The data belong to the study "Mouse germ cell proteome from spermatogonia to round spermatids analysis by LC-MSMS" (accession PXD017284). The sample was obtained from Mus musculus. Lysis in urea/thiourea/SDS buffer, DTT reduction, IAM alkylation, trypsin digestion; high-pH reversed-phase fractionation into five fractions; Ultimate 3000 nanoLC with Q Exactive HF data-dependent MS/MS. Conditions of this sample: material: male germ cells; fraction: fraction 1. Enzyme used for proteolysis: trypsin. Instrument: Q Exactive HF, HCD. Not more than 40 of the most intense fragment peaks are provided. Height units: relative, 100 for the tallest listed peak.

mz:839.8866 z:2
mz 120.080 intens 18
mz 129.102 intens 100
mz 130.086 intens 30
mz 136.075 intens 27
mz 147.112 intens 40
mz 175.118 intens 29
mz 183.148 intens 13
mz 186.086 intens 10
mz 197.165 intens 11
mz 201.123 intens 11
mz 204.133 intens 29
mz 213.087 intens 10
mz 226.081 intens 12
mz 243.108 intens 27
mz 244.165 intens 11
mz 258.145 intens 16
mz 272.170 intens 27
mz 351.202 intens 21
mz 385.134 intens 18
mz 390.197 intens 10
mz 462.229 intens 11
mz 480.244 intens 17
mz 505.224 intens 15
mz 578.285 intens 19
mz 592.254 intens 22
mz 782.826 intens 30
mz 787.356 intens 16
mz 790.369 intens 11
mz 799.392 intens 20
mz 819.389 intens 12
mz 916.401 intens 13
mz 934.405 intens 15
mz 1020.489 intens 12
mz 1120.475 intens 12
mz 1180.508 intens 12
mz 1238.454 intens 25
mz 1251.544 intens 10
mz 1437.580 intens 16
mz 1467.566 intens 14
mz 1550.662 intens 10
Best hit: KLGEMWN(+0.98)NLSDNEK
Confidence: highly likely
Alternative assignments: KLGEMWNN(+0.98)LSDNEK (less likely)
Modified residues: deamidation on N7; Formula: C71H111N19O26S; Theoretical neutral mass: 1677.7668 Da; Mass error: -4.9 ppm; Matched intensity: 41%; Backbone bonds with an ion: 10 of 13; From protein: High mobility group protein B3 (Hmgb3, O54879); Residues: 126-139; Precursor neutral mass: 1677.759 Da; Residues the ladder does not order: G3-E4, N8-L9, N12-E13
Fragment ions (best match):
- y(1)-H2O, 129.102
- y(1)-NH3, 130.086
- y(1), 147.112
- y(2)-H2O, 258.145
- y(3), 390.197
- y(4), 505.224
- y(5), 592.254
- y(7), 819.389
- y(8)-H2O, 916.401
- y(8), 934.405
- y(9), 1120.475
- y(10), 1251.544
- y(12), 1437.580
- y(13), 1550.662